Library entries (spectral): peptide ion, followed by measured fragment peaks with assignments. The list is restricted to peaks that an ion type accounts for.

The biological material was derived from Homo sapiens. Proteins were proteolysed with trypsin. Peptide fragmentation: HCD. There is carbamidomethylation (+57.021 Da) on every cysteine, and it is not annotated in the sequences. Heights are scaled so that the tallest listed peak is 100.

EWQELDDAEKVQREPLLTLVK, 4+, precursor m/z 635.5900
129.103 56 y1-H2O
130.087 48 y1-NH3
147.114 56 y1
159.093 11 immonium W
246.182 29 y2
288.136 29 a2
298.122 100 b2-H2O
344.146 11 internal LDD
426.180 52 b3-H2O
580.346 27 y15+++
580.682 53 y15+++ 13C
618.687 40 y16+++
648.408 31 y11++
648.913 33 y11++ 13C
656.380 58 y17+++
699.394 27 y18+++
712.455 31 y12++
712.959 32 y12++ 13C
776.980 38 y13++
783.542 31 y7
812.497 36 y14++
870.018 43 y15++
927.523 51 y16++
Estimated probability: 0.90

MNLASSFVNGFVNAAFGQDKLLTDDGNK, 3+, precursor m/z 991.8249
120.082 35 immonium F
129.103 18 y1-H2O
130.088 3 y1-NH3
147.114 5 y1
185.130 3 internal LA
200.141 5 internal NL-CO
218.097 3 a2
228.135 16 internal NL
229.065 21 b2-NH3
246.092 100 b2
247.145 3 internal FV
271.143 3 internal VNG
290.153 3 internal AAF
299.173 6 internal NLA
318.179 34 y3
319.143 5 internal NGF
359.175 44 b3
433.208 19 y4
649.282 23 y6
762.370 23 y7
875.444 17 y8
1003.549 5 y9
1005.510 8 y19++
1054.026 6 y20-NH3++
1062.523 6 y20++
1229.614 6 y11-NH3
1272.630 17 y24++
1303.650 5 y12
1450.736 6 y13
Estimated probability: 0.99

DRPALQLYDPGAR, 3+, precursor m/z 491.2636
129.067 2 internal GA
136.077 17 immonium Y
175.121 4 y1
200.620 7 y4++
226.120 1 internal PGA
242.151 1 internal LQ
251.105 1 internal YD-CO
255.110 2 b2-NH3
272.137 3 b2
277.160 4 b5++
279.100 3 internal YD
303.180 3 y3
341.190 6 b6++
382.222 1 y4-H2O
383.206 5 y4-NH3
397.733 2 b7++
400.233 100 y4
412.234 2 a4
438.286 1 internal RPAL
440.229 19 b4
451.232 1 y8-H2O++
515.262 8 y5
525.320 6 a5
553.314 26 b5
653.377 5 a6
664.343 1 b6-NH3
678.325 14 y6
681.373 39 b6
766.464 9 a7
777.435 3 b7-NH3
791.411 11 y7
794.458 14 b7
1072.546 2 b9
Estimated probability: 0.99

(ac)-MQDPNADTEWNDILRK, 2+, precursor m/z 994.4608
101.071 29 immonium Q
104.053 7 immonium M
129.102 7 y1-H2O
130.086 5 y1-NH3
146.063 17 a1
147.112 5 y1
174.058 32 b1
184.108 4 internal PN-CO
212.102 25 internal PN
216.097 5 internal QD-CO
244.092 52 internal QD
283.139 13 internal PNA
302.116 25 b2
303.214 11 y2
398.165 26 internal DPNA
416.295 11 y3
417.142 12 b3
514.194 6 b4
529.380 21 y4
628.245 7 b5
644.405 6 y5
680.844 2 y11++
699.276 11 b6
758.451 12 y6
777.380 7 y13-H2O++
777.883 17 y13-NH3++
786.391 100 y13++
835.383 5 y14-NH3++
843.912 10 y14++
898.923 5 y15-H2O++
899.425 11 y15-NH3++
944.527 20 y7
985.446 4 parent-H2O++
985.943 6 parent-NH3++
1073.569 9 y8
1174.619 26 y9
1289.640 22 y10
1360.686 12 y11
1457.687 2 y12-NH3
1474.709 8 y12
1554.741 6 y13-NH3
1571.773 32 y13
Estimated probability: 0.99